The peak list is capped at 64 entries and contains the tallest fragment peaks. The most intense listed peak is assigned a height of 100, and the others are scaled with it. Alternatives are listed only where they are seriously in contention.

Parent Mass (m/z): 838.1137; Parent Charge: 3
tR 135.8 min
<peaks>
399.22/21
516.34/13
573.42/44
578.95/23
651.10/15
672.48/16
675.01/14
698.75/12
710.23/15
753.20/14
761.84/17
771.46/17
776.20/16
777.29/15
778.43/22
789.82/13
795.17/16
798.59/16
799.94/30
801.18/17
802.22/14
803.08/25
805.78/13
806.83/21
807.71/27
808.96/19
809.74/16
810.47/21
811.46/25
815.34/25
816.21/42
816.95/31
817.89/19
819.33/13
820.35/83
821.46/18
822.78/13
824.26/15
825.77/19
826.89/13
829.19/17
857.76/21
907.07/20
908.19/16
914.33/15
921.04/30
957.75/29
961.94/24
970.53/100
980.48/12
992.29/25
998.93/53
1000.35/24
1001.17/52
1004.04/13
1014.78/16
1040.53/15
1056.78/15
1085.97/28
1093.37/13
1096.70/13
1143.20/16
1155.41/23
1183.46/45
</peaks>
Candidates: {"[+43.0058]-ALNGISVTIHPGEFVYVVGPSGAGK": "85%"}
Modifications: carbamylation on the N-terminus
Elemental formula: C114H178N30O34
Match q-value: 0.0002
From protein: Cell division ATP-binding protein FtsE (ftsE, O34814)
Location: 17-41
Protein's organism: Bacillus subtilis
Ion assignments:
b4 399.22
y6 516.34
y7 573.42
y8 672.48
y9 771.46
b15^2 789.82
y17^2 857.76
b17^2 921.04
y19^2 957.75
b18^2 970.53
b19^2 998.93
y20^2 1001.17
y23^2 1143.20
b23^2 1155.41
b24^2 1183.46

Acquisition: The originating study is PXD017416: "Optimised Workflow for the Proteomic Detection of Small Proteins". The sample originates from Bacillus subtilis subsp. subtilis str. 168. Sample conditions: strain: 168 trp+; material: cells; extract: Lys-C digest; method: LTQ Orbitrap Elite, CID. Note that fragmentation was by CID. Expect fragment mass errors of up to 0.5 m/z.